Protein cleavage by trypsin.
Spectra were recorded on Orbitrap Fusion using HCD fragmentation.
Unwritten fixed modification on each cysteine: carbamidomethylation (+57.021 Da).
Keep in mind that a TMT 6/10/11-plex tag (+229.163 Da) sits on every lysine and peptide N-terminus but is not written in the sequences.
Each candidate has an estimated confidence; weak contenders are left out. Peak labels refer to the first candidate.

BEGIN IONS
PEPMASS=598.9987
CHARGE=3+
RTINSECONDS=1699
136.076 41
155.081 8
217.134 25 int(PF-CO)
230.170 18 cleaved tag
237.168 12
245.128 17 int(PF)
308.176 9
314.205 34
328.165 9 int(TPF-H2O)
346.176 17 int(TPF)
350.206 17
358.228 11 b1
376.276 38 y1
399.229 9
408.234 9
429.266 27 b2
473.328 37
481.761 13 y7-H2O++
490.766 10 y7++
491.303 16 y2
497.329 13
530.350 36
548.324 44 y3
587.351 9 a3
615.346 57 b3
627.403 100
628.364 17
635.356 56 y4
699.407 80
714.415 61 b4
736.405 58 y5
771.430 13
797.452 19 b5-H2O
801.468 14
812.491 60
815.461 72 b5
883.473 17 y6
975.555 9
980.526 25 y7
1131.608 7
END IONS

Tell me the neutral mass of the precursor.
The neutral mass is 1793.974 Da, from (m/z − 1.00728) × 3.

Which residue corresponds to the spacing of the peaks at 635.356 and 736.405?
The difference is 101.049, which corresponds to threonine (T), residue mass 101.048.

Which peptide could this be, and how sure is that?
  QAWVTPFTSGDK | very high

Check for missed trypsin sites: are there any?
There are none.

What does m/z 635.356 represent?
That peak, m/z 635.356, is y4: the last 4 residues (SGDK), charge 1+.